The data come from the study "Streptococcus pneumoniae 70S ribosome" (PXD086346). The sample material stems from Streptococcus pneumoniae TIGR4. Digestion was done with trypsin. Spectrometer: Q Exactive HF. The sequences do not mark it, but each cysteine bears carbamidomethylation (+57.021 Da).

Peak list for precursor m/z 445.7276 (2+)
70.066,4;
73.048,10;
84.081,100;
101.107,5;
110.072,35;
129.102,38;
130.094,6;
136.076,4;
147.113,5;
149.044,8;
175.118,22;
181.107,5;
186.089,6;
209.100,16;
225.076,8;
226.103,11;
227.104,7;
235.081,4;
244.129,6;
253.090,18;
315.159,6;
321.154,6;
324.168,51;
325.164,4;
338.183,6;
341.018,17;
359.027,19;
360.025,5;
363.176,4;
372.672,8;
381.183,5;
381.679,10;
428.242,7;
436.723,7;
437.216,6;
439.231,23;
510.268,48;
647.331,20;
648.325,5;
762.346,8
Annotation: 84.081: immonium K-NH3, 324.168: y5²⁺, 510.268: y4, 110.072: immonium H, 439.231: y3, 175.118: y1, 647.331: y5, 381.679: y6²⁺, 762.346: y6, 372.672: y6-H2O²⁺, 227.104: b2-NH3, 436.723: precursor-H2O²⁺, 315.159: y5-H2O²⁺, 437.216: precursor-NH3²⁺, 338.183: y2, 244.129: b2, 321.154: y2-NH3, 101.107: a1, 381.183: b3, 136.076: immonium Y, 363.176: b3-H2O
Assignment: KDHATYR 0.99
Modifications: none | Chemical formula: C38H59N13O12 | Precursor mass error: +0.0 ppm | Intensity explained: 66% | Taxon: Streptococcus pneumoniae | Stretches of unproven order: none